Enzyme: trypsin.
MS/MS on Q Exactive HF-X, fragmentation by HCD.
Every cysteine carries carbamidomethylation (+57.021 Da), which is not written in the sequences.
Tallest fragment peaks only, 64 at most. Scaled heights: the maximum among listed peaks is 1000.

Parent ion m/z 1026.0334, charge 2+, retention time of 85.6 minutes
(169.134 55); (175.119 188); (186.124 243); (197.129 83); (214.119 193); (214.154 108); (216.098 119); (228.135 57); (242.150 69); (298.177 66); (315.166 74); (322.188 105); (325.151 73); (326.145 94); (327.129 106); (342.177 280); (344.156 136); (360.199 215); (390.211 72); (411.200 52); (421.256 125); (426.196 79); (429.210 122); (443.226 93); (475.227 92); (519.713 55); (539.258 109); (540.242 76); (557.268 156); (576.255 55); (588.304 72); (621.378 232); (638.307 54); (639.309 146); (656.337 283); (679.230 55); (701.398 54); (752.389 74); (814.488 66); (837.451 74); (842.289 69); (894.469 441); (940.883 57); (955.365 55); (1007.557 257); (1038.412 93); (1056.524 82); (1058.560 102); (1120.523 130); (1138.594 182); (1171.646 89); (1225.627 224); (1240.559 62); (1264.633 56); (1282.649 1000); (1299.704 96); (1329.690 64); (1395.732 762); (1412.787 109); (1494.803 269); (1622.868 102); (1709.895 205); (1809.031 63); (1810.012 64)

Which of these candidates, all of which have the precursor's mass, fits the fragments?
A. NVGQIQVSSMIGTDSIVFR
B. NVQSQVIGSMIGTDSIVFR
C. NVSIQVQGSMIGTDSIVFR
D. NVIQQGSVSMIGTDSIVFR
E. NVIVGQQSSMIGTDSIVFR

(B)
Compare the matched b and y ions: 10 for A, 19 for B, 11 for C, 10 for D and 10 for E.

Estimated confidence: 99%
Annotation: 175.119 y1, 186.124 a2, 214.119 b2, 216.098 internal QS, 228.135 internal VQ, 315.166 internal VQS, 322.188 y2, 325.151 b3-NH3, 326.145 internal QSQ-H2O, 342.177 b3, 344.156 internal QSQ, 411.200 b4-H2O, 421.256 y3, 429.210 b4, 443.226 internal VQSQ, 539.258 b5-H2O, 540.242 b5-NH3, 557.268 b5, 621.378 y5, 639.309 b6-NH3, 656.337 b6, 752.389 b7-NH3, 837.451 y7, 894.469 y8, 1007.557 y9, 1138.594 y10, 1225.627 y11, 1264.633 y12-H2O, 1282.649 y12, 1395.732 y13, 1494.803 y14, 1622.868 y15, 1709.895 y16